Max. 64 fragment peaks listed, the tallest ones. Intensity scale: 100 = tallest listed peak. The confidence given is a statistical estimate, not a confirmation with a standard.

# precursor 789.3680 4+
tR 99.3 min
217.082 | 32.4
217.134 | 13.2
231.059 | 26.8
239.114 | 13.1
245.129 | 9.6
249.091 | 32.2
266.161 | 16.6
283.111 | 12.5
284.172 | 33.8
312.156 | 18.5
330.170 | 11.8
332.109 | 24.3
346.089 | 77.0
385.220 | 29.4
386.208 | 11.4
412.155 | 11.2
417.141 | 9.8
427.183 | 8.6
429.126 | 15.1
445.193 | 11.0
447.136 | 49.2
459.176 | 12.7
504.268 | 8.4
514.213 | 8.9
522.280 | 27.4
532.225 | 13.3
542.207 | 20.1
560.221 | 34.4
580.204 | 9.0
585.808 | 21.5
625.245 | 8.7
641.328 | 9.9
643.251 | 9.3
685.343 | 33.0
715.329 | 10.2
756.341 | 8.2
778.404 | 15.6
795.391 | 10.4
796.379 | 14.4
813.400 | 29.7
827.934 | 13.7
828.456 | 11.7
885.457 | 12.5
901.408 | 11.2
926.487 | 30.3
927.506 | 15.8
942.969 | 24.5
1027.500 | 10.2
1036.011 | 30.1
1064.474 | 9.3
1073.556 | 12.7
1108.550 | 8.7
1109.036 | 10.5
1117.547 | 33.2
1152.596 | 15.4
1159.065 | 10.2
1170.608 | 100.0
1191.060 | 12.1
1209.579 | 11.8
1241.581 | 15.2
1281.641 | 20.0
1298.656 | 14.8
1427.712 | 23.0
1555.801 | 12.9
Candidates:
1. ITDDDLTM(ox)YWDDVKEQPFLQYHTHK, probability 99%
Modified residues: oxidation on M8
Chemical formula: C142H204N34O46S
Error: +1.2 ppm
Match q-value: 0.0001
Observed mass: 3153.443 Da
Peak annotations: 1170.608 = y9 | 346.089 = DDD internal | 447.136 = TDDD internal | 560.221 = b5 | 284.172 = y2 | 1117.547 = y17²⁺ | 685.343 = y5 | 217.082 = TD internal | 249.091 = TM(ox) internal | 926.487 = y7 | 1036.011 = y16²⁺ | 813.400 = y6 | 385.220 = y3 | 522.280 = y4 | 942.969 = y15²⁺ | 332.109 = TDD internal | 1427.712 = y11 | 585.808 = y9²⁺ | 542.207 = b5-H2O | 1281.641 = y10-NH3 | 312.156 = b3-H2O | 266.161 = y2-H2O | 778.404 = y12²⁺ | 1152.596 = y9-H2O | 1241.581 = y19²⁺ | 1298.656 = y10 | 796.379 = y6-NH3 | 827.934 = y13²⁺ | 532.225 = a5 | 217.134 = PF-CO internal | 239.114 = HT internal | 1555.801 = y12 | 459.176 = DDDL internal | 1073.556 = y8 | 885.457 = y14²⁺ | 1191.060 = y18²⁺ | 1209.579 = y19-CH4SO²⁺ | 330.170 = b3 | 412.155 = TM(ox)Y internal | 445.193 = b4 | 1109.036 = y17-NH3²⁺ | 795.391 = y6-H2O | 1159.065 = y18-CH4SO²⁺ | 1027.500 = y16-NH3²⁺ | 641.328 = y10-NH3²⁺ | 417.141 = WDD internal | 245.129 = PF internal | 580.204 = YWDD internal | 427.183 = b4-H2O | 504.268 = y4-H2O | 756.341 = b7-H2O

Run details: The sample derives from Bombyx mori. Recorded for this sample: material: whole animal; time: egg, freshly laid (white); stage: egg. The proteins underwent trypsin digestion. Instrument: Orbitrap Exploris 480 (fragmentation by HCD).